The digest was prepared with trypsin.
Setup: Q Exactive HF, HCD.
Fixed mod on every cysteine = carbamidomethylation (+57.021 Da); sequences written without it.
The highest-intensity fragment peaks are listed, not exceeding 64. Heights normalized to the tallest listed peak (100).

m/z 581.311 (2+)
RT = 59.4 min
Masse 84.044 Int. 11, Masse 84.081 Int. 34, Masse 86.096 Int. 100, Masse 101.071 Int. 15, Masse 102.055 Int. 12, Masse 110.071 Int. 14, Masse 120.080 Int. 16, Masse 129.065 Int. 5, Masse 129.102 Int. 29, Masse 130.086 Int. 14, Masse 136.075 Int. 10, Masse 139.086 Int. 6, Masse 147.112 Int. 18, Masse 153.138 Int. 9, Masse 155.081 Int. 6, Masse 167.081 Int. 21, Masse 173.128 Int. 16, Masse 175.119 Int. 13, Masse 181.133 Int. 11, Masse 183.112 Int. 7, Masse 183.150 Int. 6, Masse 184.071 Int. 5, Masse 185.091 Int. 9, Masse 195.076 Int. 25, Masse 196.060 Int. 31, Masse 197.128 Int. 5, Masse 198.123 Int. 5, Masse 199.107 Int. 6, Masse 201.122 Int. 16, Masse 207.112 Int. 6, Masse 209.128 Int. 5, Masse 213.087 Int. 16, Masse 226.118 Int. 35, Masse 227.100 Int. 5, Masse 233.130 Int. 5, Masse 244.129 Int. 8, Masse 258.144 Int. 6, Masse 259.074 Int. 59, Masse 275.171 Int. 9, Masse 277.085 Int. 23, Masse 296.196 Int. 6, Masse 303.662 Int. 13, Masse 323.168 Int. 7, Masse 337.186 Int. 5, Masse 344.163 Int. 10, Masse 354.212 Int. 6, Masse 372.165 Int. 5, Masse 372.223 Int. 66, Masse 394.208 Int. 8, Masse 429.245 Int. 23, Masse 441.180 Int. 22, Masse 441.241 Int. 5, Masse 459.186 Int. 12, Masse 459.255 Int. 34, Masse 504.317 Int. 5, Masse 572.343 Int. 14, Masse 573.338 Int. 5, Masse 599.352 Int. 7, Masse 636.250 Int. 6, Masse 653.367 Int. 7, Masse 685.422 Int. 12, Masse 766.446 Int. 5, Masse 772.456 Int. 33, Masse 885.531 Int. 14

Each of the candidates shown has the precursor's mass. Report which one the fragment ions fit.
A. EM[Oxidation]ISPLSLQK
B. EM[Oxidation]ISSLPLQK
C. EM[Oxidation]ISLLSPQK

(C)

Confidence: almost certain
Fragment ions: {"147.11": "y1", "275.17": "y2", "372.22": "y3", "459.26": "y4", "572.34": "y5", "685.42": "y6", "772.46": "y7", "885.53": "y8", "277.09": "b2", "129.10": "y1-H2O", "130.09": "y1-NH3", "258.14": "y2-NH3", "354.21": "y3-H2O", "441.24": "y4-H2O", "213.09": "b2-CH4SO", "259.07": "b2-H2O", "459.19": "b4-H2O", "102.06": "a1", "167.08": "int. SP-H2O", "173.13": "int. IS-CO", "183.11": "int. IS-H2O", "185.09": "int. SP", "198.12": "int. PQ-CO", "201.12": "int. IS", "226.12": "int. PQ", "84.04": "imm(E-H2O)", "84.08": "imm(K-NH3)", "86.10": "imm(L/I)", "101.07": "imm(Q)"}